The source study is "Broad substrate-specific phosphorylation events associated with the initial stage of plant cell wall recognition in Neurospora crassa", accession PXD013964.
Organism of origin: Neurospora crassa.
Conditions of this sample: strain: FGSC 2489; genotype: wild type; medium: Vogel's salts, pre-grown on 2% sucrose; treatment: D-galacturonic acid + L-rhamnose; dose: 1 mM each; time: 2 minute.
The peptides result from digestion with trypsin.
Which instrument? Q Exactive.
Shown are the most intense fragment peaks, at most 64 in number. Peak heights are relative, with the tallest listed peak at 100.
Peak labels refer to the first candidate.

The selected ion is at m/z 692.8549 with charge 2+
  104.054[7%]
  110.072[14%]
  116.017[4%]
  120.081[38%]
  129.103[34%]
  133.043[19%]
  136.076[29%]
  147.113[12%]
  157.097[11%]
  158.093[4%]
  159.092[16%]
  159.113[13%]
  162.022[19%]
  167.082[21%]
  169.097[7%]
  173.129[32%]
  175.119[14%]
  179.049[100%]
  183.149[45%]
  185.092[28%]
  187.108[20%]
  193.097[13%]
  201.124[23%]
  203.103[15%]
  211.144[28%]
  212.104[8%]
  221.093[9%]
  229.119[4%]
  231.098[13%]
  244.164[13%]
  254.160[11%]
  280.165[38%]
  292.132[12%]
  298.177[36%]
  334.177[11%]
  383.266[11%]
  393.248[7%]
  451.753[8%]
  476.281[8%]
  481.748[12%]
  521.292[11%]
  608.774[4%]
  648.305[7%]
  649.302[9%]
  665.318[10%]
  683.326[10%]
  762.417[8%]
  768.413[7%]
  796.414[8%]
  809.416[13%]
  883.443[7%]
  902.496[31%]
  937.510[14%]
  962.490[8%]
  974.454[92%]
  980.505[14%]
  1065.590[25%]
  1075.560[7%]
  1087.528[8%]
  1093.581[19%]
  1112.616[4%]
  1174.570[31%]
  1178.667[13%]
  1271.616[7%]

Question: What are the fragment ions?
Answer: 179.049 -> y1, 292.132 -> y2, 974.454 -> y8, 1087.528 -> y9, 1174.570 -> y10, 1271.616 -> y11, 211.144 -> b2, 298.177 -> b3, 1093.581 -> b10, 280.165 -> b3-H2O, 393.248 -> b4-H2O, 183.149 -> a2, 1065.590 -> a10, 683.326 -> internal-PRPNMS, 104.054 -> immonium M, 133.043 -> immonium C(cam)

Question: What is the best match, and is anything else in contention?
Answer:
1) LPSIPRPNMSIC(cam) - high

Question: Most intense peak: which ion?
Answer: m/z 179.049, ion y1, the last residue (C), charge 1+.

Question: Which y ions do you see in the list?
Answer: y1, y2, y8, y9, y10 and y11.